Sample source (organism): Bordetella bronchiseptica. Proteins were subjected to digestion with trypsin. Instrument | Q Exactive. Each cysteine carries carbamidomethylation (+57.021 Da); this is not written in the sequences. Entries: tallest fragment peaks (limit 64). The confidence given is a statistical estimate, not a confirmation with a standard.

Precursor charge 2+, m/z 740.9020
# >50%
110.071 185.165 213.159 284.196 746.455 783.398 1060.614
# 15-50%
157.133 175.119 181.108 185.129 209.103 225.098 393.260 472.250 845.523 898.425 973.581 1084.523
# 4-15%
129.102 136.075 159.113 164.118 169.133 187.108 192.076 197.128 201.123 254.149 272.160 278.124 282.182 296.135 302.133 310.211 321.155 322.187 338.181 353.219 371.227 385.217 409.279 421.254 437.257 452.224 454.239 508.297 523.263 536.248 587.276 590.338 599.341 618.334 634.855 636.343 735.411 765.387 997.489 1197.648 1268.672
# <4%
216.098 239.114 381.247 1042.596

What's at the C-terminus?
It is lysine (K).

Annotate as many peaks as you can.
* 385.217 = y3 +HTK
* 472.250 = y4 +S
* 587.276 = y5 +D
* 783.398 = y7 +PV
* 898.425 = y8 +D
* 997.489 = y9 +V
* 1084.523 = y10 +S
* 213.159 = b2 +VL
* 284.196 = b3 +A
* 129.102 = y1-H2O
* 454.239 = y4-H2O
* 765.387 = y7-H2O
* 185.165 = a2
* 157.133 = internal LA-CO
* 159.113 = internal SV-CO
* 169.133 = internal PV-CO
* 185.129 = internal LA
* 187.108 = internal SV
* 197.128 = internal PV
* 201.123 = internal LS
* 225.098 = internal SH
* 239.114 = internal HT
* 254.149 = internal ALS-H2O
* 272.160 = internal ALS
* 302.133 = internal SVD
* 371.227 = internal ALSV
* 536.248 = internal PVDSH
* 110.071 = imm(H)

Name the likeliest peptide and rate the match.
VLALSVDPVDSHTK, probability 99%
Further peaks fit a co-eluting peptide: VLAHSQVPVLVYR (2+, m/z 740.93): y1 175.119, y2 338.181, b4 421.254, b6 636.343, b7 735.411, y6 746.455, y7 845.523, y8 973.581, y9 1060.614